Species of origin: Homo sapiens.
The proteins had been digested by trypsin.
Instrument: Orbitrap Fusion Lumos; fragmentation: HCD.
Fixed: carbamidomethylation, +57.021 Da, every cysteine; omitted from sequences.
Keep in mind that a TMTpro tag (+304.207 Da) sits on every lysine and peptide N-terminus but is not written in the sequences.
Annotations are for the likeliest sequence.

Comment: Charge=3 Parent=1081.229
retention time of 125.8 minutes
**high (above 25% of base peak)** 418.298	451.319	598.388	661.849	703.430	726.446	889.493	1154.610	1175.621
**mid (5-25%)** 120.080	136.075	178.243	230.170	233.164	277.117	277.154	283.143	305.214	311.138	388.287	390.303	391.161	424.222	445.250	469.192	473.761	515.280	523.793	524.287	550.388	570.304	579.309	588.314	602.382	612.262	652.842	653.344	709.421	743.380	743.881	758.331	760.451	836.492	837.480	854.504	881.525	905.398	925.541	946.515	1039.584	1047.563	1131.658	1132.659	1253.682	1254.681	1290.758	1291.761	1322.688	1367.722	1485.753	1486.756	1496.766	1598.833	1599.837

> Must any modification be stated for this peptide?
No modifications to list.

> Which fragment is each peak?
120.080 -> imm. F, 136.075 -> imm. Y, 277.117 -> int(FE), 277.154 -> int(YL), 283.143 -> int(FY-CO), 305.214 -> cleaved tag, 311.138 -> int(FY), 390.303 -> a_1, 391.161 -> int(FEN), 418.298 -> b_1, 424.222 -> int(FYL), 451.319 -> y_1, 598.388 -> y_2, 602.382 -> b_3, 703.430 -> b_4, 709.421 -> y_3-NH3, 726.446 -> y_3, 760.451 -> b_5, 836.492 -> y_4-H2O, 837.480 -> y_4-NH3, 854.504 -> y_4, 889.493 -> b_6, 925.541 -> y_5, 946.515 -> b_7, 1039.584 -> y_6, 1047.563 -> b_8, 1154.610 -> y_7, 1175.621 -> b_9, 1253.682 -> y_8, 1254.681 -> y_8 13C, 1322.688 -> b_10, 1367.722 -> y_9, 1485.753 -> b_11, 1486.756 -> b_11 13C, 1496.766 -> y_10, 1598.833 -> b_12, 1599.837 -> b_12 13C

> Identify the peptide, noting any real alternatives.
1) LPSTGEGTQFYLFENVDNAQQFK, probability 0.99